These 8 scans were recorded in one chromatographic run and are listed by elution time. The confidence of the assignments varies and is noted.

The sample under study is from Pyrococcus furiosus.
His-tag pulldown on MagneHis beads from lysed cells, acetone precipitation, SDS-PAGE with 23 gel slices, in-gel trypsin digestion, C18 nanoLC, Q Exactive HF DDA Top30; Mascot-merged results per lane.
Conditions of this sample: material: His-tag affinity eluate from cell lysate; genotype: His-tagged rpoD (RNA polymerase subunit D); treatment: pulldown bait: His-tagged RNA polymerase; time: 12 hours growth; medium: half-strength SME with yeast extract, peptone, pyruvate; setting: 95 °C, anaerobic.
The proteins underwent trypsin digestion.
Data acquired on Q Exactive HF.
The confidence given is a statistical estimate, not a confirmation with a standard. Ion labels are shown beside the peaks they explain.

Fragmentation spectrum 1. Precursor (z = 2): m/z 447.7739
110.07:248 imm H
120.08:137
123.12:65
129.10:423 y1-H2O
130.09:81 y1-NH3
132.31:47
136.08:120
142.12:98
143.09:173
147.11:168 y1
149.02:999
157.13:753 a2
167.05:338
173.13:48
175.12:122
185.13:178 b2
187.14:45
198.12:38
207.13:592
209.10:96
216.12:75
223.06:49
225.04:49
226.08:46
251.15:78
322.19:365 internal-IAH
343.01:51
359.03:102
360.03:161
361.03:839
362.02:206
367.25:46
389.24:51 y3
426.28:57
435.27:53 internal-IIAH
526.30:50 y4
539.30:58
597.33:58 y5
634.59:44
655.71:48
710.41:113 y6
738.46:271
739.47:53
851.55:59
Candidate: AIIAHLEK
Match confidence: high
Monoisotopic mass: 893.5335 Da
Mass error: -0.2 ppm
Matched intensity: 33%
Species: Pyrococcus furiosus
Neutral mass: 893.533 Da
Order not fixed by the main ion series: A1-I2, L6-E7

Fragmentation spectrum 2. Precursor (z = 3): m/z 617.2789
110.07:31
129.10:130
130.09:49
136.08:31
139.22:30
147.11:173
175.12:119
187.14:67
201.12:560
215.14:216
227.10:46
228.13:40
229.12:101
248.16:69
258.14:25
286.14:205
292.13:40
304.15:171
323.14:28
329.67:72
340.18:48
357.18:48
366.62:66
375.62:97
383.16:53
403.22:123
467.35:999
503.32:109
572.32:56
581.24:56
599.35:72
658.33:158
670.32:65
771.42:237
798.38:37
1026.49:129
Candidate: no reliable match
Neutral mass: 1848.815 Da

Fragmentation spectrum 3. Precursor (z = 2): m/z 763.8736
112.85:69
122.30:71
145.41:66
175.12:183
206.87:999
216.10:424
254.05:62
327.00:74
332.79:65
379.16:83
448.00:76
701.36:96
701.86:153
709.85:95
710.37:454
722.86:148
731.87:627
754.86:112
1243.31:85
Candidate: no reliable match
Neutral mass: 1525.733 Da

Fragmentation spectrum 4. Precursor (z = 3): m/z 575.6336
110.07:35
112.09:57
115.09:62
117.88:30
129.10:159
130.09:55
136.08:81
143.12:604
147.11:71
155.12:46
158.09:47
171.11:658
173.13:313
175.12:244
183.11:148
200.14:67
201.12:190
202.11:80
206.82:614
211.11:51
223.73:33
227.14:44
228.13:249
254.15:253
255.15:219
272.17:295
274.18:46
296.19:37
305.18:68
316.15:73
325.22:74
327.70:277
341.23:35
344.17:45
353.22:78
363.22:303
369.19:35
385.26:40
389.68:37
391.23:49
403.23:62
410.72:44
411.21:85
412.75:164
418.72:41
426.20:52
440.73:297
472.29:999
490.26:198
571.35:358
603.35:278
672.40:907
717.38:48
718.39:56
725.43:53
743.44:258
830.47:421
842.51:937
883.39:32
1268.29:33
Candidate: none found
Neutral mass: 1723.879 Da

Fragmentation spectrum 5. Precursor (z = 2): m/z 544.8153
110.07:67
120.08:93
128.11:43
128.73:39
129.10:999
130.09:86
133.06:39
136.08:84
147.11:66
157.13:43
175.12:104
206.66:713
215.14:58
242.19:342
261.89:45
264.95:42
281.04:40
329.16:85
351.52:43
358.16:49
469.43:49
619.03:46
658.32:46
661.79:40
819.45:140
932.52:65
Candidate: unknown
Neutral mass: 1087.616 Da

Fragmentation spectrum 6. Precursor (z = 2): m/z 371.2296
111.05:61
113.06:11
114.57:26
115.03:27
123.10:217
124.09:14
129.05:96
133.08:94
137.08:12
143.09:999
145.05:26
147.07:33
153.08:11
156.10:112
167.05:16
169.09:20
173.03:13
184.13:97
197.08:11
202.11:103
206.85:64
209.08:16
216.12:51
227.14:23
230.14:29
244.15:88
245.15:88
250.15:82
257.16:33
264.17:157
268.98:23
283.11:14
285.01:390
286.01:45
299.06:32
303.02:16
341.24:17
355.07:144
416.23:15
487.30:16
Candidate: unknown
Neutral mass: 740.445 Da

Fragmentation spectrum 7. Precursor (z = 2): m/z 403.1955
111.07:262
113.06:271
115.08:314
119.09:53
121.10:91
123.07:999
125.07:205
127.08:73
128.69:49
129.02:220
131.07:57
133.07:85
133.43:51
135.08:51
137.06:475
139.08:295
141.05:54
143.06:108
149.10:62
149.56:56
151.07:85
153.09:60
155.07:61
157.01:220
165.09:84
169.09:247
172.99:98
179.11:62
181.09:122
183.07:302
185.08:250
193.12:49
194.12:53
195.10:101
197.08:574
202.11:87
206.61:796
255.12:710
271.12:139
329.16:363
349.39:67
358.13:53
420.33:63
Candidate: no peptide assigned
Neutral mass: 804.376 Da

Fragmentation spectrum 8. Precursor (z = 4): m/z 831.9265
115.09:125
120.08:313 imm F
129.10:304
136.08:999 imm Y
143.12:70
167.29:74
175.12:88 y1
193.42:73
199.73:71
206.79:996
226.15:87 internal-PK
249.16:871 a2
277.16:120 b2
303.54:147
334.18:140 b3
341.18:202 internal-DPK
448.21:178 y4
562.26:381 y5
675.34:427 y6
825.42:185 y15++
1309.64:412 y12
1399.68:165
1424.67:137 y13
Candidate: LYGLSDEELIKLGEDPKDPGGYFIINGSER
Match confidence: high
Monoisotopic mass: 3323.6562 Da
Mass error: +6.2 ppm
Matched intensity: 69%
Species: Pyrococcus furiosus
Neutral mass: 3323.677 Da
Order not fixed by the main ion series: L1-Y2, L4-D15, P16-K17, P19-I24, G27-E29